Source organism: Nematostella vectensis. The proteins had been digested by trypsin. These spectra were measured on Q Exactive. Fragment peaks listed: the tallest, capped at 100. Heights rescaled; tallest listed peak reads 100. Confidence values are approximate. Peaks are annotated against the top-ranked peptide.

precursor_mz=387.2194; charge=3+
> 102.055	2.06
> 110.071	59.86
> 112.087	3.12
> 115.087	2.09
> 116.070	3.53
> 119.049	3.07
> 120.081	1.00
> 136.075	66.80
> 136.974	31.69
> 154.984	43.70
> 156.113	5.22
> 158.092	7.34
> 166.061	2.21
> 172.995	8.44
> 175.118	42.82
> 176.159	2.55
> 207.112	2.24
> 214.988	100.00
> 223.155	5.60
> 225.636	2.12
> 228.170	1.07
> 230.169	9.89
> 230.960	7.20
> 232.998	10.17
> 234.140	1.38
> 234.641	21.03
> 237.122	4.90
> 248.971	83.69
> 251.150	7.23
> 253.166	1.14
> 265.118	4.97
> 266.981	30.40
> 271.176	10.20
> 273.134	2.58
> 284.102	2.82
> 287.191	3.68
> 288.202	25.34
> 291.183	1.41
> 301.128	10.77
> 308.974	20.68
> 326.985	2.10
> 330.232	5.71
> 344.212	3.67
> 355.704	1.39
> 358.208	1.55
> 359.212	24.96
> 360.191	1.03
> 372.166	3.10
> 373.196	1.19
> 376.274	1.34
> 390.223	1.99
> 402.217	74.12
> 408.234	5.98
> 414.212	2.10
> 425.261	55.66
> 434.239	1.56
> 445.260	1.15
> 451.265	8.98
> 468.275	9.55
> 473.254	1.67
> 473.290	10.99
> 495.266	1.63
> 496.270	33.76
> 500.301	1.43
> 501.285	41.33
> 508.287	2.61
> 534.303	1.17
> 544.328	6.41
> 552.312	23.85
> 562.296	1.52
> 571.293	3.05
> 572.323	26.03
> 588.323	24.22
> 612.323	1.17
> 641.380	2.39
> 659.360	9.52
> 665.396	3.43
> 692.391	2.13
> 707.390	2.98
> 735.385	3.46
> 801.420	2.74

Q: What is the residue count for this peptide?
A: Residues: 8.

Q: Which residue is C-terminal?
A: Arginine [R].

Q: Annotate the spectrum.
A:
175.118 y1 +R
288.202 y2 +L
425.261 y3 +H
588.323 y4 +Y
659.360 y5 +A
287.191 b1 +(+229.16)-G
402.217 b2 +D
501.285 b3 +V
572.323 b4 +A
735.385 b5 +Y
158.092 y1-17
271.176 y2-17
408.234 y3-17
571.293 y4-17
473.290 a3
544.328 a4
707.390 a5
223.155 int. HL-28
251.150 int. HL
273.134 int. YH-28
301.128 int. YH
372.166 int. AYH
414.212 int. YHL
110.071 immonium H
112.087 immonium R-17
136.075 immonium Y
230.169 cleaved tag

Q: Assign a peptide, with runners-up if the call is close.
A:
  (+229.16)-GDVAYHLR, probability 99%

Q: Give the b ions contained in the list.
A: b1, b2, b3, b4 and b5.

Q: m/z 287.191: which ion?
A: m/z: 287.191 | Ion: b1 | Description: the first residue (G), charge 1+

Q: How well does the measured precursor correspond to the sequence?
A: theoretical_mz=387.2189; error=+1.3 ppm.